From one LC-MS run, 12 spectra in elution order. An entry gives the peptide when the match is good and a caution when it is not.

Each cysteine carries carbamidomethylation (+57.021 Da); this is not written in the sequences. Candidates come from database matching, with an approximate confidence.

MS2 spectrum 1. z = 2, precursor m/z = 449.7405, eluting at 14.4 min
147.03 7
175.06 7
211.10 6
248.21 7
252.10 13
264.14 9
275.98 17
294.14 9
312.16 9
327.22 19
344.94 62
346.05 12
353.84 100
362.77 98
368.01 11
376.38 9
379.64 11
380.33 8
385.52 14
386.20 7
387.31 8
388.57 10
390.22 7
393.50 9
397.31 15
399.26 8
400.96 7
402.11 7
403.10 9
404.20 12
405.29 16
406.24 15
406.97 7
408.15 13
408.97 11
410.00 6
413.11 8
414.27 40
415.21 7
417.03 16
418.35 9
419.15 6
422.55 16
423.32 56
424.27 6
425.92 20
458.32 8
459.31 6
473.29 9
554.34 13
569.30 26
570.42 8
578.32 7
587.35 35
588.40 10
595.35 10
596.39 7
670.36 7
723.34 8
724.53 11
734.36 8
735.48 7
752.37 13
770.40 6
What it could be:
* SSHNKPTK: 0.95
Molecular formula: C37H63N13O13; Source protein: Uncharacterized protein (Tc00.1047053507105.50, Q4DAL7); Residues the ladder does not order: none
Interpreted peaks:
y6-H2O++	353.84
y6++	362.77
y3+	344.94
y5+	587.35
y5-H2O+	569.30
y3-H2O+	327.22
b7+	752.37
b4-H2O+	408.15
b5+	554.34
y6+	724.53
y5+ iso1	588.40
b3-H2O+ or y5++	294.14
y4+	473.29
b3+	312.16
b7-H2O+	734.36
y5-H2O+ iso1	570.42
y2+	248.21
b2+	175.06

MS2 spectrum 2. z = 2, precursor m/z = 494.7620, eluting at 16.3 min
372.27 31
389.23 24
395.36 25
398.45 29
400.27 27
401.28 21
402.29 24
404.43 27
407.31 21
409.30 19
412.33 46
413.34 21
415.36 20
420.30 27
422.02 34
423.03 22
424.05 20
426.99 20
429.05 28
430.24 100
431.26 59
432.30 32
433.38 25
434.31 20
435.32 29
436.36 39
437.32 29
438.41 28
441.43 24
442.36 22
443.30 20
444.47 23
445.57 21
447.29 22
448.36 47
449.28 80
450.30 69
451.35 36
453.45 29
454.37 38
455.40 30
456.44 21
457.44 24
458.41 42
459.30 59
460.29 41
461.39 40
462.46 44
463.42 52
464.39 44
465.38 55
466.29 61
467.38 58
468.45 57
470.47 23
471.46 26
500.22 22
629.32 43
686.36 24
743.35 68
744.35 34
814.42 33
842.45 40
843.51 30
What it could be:
* RQSGAENVK: 0.60
* something else: 0.40
Interpreted peaks:
b7+	743.35
b6+	629.32
b8+	842.45
b7+ iso1	744.35
b3+	372.27
b5+	500.22

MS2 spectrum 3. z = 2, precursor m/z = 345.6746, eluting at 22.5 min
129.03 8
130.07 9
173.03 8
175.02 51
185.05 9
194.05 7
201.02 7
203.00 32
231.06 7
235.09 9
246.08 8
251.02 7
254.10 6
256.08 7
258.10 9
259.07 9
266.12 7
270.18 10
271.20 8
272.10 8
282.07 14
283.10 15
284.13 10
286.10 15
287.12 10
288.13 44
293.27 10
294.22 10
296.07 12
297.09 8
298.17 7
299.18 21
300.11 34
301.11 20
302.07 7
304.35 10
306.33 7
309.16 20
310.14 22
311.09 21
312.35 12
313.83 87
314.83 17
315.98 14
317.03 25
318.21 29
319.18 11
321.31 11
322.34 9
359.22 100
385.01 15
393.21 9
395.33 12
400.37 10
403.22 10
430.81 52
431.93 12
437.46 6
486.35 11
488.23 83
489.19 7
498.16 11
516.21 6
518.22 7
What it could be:
* SDGNGLK: 0.40
* something else: 0.60
Interpreted peaks:
y5+	488.23
b5+ or y4+	430.81
a2+	175.02
b2+	203.00
y3+	317.03
b2-H2O+	185.05
y1-H2O+	129.03
y5+ iso1	489.19

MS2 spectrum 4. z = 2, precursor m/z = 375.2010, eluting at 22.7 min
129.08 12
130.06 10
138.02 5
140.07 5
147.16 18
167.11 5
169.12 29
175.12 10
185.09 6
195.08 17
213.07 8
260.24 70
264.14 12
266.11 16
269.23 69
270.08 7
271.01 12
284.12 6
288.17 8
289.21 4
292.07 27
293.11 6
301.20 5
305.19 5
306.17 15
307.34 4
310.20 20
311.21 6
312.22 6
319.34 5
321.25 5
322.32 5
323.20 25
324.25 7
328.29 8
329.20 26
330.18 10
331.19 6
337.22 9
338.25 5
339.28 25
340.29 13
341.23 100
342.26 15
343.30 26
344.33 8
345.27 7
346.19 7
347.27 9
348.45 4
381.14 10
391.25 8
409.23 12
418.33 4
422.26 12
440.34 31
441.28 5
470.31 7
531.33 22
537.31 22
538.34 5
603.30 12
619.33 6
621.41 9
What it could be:
* (pyro)-QTPVGHK: 0.95
Molecular formula: C33H52N10O10; Source protein: Ribosomal protein L13 (TCDM_02783, V5B599); Residues the ladder does not order: Q1-T2
Interpreted peaks:
y3+	341.23
y5++	269.23
y4+	440.34
b3-H2O+	292.07
y3-H2O+	323.20
y5+	537.31
b3+	310.20
y1+	147.16
b2-H2O+	195.08
y2-H2O+	266.11
b4+	409.23
b6+	603.30
y1-H2O+	129.08
y6-NH3+	621.41
b4-H2O+	391.25
b2+	213.07
y2+	284.12
a2+	185.09
y5+ iso1	538.34
y4+ iso1	441.28

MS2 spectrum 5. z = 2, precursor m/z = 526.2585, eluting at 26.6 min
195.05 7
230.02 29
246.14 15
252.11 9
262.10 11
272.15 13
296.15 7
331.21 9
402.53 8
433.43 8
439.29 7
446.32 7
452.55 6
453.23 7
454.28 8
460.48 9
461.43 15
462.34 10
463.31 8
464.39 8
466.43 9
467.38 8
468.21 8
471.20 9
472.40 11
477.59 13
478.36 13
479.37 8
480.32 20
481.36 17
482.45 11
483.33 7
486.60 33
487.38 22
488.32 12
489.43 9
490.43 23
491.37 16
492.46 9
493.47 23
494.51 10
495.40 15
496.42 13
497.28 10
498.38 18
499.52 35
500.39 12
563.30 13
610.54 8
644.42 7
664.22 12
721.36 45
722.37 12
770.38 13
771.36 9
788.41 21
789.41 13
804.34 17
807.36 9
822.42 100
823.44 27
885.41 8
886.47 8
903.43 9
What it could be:
* TQTGTGMEVK: 0.90
Molecular formula: C42H74N12O17S; Source protein: Retrotransposon hot spot (RHS) protein (TCDM_02054, V5BNA2); Residues the ladder does not order: T1-Q2, G6-E8, V9-K10
Interpreted peaks:
y8+	822.42
y7+	721.36
b2+	230.02
y8+ iso1	823.44
b8-H2O+	788.41
y2+	246.14
b8-H2O+ iso1	789.41
y5+	563.30
y7+ iso1	722.37
y6+	664.22
b5-H2O+	471.20
b3+	331.21

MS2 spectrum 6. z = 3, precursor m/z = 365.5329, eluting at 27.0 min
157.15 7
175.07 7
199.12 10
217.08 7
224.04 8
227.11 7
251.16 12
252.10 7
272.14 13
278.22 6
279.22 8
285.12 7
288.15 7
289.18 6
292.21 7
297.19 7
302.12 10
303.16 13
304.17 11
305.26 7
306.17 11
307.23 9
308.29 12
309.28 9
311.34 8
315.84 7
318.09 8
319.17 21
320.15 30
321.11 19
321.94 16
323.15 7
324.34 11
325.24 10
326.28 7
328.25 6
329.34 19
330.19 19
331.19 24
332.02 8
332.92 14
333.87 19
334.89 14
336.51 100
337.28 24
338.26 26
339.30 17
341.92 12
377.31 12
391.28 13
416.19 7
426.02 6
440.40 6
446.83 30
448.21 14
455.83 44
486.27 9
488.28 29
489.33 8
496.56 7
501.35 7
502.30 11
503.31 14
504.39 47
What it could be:
* SPEYTTLRK: 0.85
* something else: 0.15
Molecular formula: C48H79N13O16; Residues the ladder does not order: Y4-T6, R8-K9
Interpreted peaks:
y8+++	336.51
y8++	504.39
y7++	455.83
y2+	303.16
y6++	391.28
a2+	157.15
y3+	416.19

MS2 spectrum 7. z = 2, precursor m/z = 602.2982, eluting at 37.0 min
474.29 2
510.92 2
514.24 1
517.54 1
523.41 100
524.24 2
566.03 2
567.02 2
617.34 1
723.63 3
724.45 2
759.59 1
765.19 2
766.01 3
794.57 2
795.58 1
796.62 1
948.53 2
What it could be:
* ASPPFTEPTEK: 0.80
* something else: 0.20
Interpreted peaks:
y9++	523.41
y8+	948.53

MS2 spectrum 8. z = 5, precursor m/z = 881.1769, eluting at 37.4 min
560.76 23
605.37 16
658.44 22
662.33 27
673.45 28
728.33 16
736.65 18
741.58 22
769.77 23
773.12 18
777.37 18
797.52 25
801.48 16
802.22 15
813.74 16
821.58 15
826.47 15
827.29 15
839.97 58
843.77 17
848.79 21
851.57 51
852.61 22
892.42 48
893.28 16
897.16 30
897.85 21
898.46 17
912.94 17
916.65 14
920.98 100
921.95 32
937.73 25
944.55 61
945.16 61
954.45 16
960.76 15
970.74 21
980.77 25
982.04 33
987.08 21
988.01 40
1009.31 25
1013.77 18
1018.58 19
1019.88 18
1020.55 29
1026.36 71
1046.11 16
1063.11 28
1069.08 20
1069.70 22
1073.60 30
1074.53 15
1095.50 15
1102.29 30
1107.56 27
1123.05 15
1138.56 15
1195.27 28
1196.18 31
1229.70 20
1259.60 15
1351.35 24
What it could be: not identified

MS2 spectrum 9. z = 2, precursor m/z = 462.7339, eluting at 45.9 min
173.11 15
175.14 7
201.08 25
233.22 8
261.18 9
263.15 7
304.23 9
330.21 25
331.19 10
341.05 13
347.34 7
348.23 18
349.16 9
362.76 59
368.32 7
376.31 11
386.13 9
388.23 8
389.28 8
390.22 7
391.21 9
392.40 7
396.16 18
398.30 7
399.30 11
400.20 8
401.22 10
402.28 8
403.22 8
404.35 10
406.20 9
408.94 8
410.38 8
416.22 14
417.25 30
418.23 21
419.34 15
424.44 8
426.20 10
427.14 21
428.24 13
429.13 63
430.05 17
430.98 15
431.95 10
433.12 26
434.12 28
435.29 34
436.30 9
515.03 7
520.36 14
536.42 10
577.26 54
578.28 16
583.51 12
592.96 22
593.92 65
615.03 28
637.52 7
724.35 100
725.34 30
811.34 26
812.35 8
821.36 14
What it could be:
* LSFLCER: 0.65
* something else: 0.35
Interpreted peaks:
y5+	724.35
y5++	362.76
y4+	577.26
y5+ iso1	725.34
y6+	811.34
b2+	201.08
b3-H2O+	330.21
b3+	348.23
y4+ iso1	578.28
a2+	173.11
y6++	406.20
y2+	304.23
y6+ iso1	812.35
y1+	175.14

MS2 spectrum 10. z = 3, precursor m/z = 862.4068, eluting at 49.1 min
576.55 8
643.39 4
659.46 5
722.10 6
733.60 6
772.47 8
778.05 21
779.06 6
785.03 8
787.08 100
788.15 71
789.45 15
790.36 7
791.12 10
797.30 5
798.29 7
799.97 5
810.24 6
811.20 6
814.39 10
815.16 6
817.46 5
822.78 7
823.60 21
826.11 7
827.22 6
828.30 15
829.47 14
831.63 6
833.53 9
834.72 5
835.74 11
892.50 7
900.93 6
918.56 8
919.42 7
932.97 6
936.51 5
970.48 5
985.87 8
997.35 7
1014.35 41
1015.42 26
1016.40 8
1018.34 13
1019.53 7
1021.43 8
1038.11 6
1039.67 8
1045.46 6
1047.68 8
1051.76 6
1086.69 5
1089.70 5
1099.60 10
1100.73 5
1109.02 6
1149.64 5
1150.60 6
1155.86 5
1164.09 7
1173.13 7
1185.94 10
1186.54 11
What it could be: not identified

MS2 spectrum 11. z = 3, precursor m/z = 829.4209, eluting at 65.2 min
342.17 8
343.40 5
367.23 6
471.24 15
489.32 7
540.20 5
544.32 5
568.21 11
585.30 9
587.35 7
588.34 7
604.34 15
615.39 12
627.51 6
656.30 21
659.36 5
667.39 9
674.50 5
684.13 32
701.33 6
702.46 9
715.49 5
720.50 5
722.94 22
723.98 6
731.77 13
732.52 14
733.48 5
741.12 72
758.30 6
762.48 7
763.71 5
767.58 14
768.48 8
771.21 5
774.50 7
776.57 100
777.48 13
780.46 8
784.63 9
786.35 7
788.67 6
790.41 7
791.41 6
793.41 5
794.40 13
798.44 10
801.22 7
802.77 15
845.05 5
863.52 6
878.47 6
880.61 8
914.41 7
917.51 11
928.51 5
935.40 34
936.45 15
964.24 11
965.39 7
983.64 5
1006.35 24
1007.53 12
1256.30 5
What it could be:
* VETDVDYIAPQYQTTFLQNLK: 0.90
Molecular formula: C113H172N26O37; Source protein: Nodulin-like domain-containing protein (TCDM_00735, V5BVP0); Residues the ladder does not order: V1-V5, Y7-I8, P10-Q13, L17-K21
Interpreted peaks:
y13++	776.57
y12++	741.12
b8+	935.40
b9+	1006.35
y13-H2O++	767.58
b9+ iso1	1007.53
y5+	615.39
y8+	964.24
b8-H2O+	917.51
y6+	762.48
y15++	914.41
y8+ iso1	965.39
y7+	863.52
b6+	659.36
b5+	544.32

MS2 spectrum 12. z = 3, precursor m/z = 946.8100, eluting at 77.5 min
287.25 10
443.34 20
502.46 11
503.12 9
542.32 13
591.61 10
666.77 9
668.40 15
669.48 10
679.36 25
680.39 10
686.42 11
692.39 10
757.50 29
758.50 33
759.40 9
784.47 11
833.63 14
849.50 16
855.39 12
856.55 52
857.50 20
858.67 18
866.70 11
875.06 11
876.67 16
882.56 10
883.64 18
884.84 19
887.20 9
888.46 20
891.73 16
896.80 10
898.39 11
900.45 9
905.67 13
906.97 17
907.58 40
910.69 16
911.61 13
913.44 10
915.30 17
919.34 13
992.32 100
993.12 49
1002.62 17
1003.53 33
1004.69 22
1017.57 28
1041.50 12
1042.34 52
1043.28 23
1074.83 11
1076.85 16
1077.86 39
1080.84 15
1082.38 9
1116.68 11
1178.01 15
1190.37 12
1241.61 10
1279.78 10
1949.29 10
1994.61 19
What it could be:
* (ac)-TTLQSLAVPFGCVQGYAPGGIPAYSNK: 0.90
Molecular formula: C128H196N32O39S; Source protein: Trypanothione synthetase (TCDM_05464, V5AYP7); Residues the ladder does not order: T1-L3, Q4-S5, P9-A17, P18-G19, G20-I21, P22-K27
Interpreted peaks:
y19++	992.32
b8+	856.55
y10+	1003.53
b7+	757.50
y6+	679.36
y10+ iso1	1004.69
y9-H2O+	888.46
b8+ iso1	857.50
y8+	849.50
b21++	1080.84
b6-H2O+	668.40
y20++	1041.50
b6+	686.42
y10++	502.46
y24++	1241.61
y6+ iso1	680.39
b5++	287.25

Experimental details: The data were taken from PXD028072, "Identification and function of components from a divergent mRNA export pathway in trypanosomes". Organism: Trypanosoma cruzi Dm28c. The study looks for protein interactors of the mRNA export factors TcSub2 and TceIF4AIII in Trypanosoma cruzi, to find new parts of the trypanosome mRNA maturation and export machinery. Each bait purification is paired with a wild-type control purification. Conditions of this sample: strain: Dm28c; genotype: wild type. enzyme=trypsin. The spectra were recorded on LTQ Orbitrap XL ETD. Fragment masses are of low resolution, good to about 0.5 m/z.